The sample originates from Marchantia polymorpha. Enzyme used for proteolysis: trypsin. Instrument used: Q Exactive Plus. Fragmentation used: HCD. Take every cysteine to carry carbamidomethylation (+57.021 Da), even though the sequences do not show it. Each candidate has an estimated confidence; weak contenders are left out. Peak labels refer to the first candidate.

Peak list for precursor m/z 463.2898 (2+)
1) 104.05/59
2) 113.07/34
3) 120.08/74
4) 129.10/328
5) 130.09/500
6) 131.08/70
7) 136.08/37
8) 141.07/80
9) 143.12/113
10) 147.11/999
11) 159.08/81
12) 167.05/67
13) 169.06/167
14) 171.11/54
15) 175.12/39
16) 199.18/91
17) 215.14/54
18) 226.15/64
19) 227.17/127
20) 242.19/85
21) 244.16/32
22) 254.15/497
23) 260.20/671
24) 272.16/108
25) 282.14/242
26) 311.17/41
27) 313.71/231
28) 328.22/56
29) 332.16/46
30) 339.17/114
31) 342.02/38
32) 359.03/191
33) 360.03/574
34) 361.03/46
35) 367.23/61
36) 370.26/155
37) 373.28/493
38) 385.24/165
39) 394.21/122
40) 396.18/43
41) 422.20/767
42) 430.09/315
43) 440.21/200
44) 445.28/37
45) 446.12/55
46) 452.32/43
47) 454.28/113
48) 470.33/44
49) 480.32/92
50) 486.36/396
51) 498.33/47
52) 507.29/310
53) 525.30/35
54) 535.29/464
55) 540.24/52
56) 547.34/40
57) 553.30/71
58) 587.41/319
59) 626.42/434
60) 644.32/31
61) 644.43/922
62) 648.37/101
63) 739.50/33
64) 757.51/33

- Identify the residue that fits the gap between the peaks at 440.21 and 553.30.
  Gap: 113.09 | Match: leucine or isoleucine (L/I) | Residue mass: 113.08

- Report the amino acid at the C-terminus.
  K = lysine.

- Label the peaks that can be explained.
  147.11: y1+ +K, 260.20: y2+ +L, 373.28: y3+ +L, 486.36: y4+ +I, 587.41: y5+ +T, 644.43: y6+ +G, 757.51: y7+ +L, 169.06: b2+ +(-17.03)-QG, 282.14: b3+ +L, 339.17: b4+ +G, 440.21: b5+ +T, 553.30: b6+ +I, 129.10: y1-H2O+, 130.09: y1-NH3+, 242.19: y2-H2O+, 626.42: y6-H2O+, 313.71: y6-H2O++, 739.50: y7-H2O+, 370.26: y7-H2O++, 422.20: b5-H2O+, 535.29: b6-H2O+, 648.37: b7-H2O+, 141.07: a2+, 254.15: a3+, 311.17: a4+, 525.30: a6+, 454.28: precursor-H2O++, 131.08: internal GT-CO, 143.12: internal GL-CO, 159.08: internal GT, 171.11: internal GL, 199.18: internal IL-CO, 215.14: internal TI, 227.17: internal IL, 272.16: internal LGT, 328.22: internal TIL, 385.24: internal LGTI

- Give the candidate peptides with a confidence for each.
  (-17.03)-QGLGTILLK
Probability correct: 0.99

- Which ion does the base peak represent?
  The signal at m/z 147.11 corresponds to y1+, namely the last residue (K), charge 1+.

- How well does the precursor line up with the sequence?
  Compared with the calculated m/z (463.2895), the error amounts to +0.7 ppm.

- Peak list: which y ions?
  y1, y2, y3, y4, y5, y6 and y7.

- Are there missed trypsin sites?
  There are none.